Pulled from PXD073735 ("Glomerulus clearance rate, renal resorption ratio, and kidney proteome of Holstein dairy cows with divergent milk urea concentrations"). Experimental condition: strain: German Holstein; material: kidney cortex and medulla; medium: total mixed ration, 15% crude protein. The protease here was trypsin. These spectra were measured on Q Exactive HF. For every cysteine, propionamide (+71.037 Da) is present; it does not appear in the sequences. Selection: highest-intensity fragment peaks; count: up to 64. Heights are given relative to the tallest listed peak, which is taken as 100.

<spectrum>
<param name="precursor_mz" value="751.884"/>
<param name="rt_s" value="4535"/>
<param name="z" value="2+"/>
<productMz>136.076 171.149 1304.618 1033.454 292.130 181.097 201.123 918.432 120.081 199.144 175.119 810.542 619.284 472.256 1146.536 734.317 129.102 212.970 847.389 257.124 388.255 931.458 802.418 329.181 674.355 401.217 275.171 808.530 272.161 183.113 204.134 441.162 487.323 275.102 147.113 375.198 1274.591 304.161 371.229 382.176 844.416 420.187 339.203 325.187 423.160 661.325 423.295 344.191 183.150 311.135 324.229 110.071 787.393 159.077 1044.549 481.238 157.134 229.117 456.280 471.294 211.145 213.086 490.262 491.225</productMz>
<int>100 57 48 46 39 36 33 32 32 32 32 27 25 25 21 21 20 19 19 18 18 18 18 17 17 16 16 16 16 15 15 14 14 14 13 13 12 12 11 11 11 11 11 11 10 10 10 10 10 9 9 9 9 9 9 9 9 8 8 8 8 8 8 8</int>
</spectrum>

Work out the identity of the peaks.
171.149 is a2, 175.119 is y1, 199.144 is b2, 272.161 is int SAL, 304.161 is y2, 339.203 is b4-H2O, 371.229 is int VSAL, 619.284 is y4, 734.317 is y5, 847.389 is y6, 918.432 is y7, 1033.454 is y8, 1146.536 is y9, 1304.618 is y11

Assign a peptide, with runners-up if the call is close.
VVSALDALDWEER [0.90]
Probable second peptide in the scan: EVDDLEQWIAER [z=2] - 229.117 is b2, 375.198 is y3, 802.418 is y6, 931.458 is y7, 1044.549 is y8